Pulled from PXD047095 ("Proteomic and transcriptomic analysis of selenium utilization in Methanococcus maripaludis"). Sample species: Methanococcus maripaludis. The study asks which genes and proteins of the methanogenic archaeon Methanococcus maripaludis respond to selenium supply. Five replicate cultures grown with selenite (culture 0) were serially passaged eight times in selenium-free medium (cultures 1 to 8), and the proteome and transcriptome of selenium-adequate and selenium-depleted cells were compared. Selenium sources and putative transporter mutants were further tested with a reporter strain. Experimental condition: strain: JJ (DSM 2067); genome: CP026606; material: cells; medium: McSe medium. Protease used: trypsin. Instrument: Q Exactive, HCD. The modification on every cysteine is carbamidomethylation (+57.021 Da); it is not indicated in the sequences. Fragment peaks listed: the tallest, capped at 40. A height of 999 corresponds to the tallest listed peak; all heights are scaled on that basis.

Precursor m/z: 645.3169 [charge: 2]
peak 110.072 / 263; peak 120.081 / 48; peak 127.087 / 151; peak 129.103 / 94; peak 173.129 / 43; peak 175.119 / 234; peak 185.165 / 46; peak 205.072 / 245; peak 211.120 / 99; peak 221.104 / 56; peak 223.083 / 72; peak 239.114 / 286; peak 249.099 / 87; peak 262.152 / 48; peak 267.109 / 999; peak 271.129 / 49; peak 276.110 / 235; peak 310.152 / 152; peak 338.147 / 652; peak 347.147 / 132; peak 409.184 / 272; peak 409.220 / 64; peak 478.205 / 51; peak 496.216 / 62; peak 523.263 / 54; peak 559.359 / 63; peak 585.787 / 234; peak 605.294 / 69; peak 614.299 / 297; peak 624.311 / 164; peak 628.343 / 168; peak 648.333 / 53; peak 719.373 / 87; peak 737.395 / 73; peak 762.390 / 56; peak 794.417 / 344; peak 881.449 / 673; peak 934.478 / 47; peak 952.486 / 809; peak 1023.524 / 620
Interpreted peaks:
- y1 +R, 175.119
- y2 +S, 262.152
- y3 +F, 409.220
- y4 +N, 523.263
- y5 +T, 624.311
- y6 +I, 737.395
- y7 +G, 794.417
- y8 +S, 881.449
- y9 +A, 952.486
- y10 +A, 1023.524
- b2 +(+27.99)-TH, 267.109
- b3 +A, 338.147
- b4 +A, 409.184
- b5 +S, 496.216
- y9-18, 934.478
- b2-18, 249.099
- b5-18, 478.205
- a2, 239.114
- a3, 310.152
- imm H, 110.072
- imm F, 120.081
Best hit: (+27.99)-THAASGITNFSR
Match probability: 90%
Mods: formylation on the N-terminus | Formula: C54H84N18O19 | Mass error: +2.5 ppm | Explained intensity: 73% | Bonds covered: 10 of 11 | Protein match: 5,10-methenyltetrahydromethanopterin hydrogenase (hmd, Q6M0Z1) | Precursor neutral mass: 1288.619 Da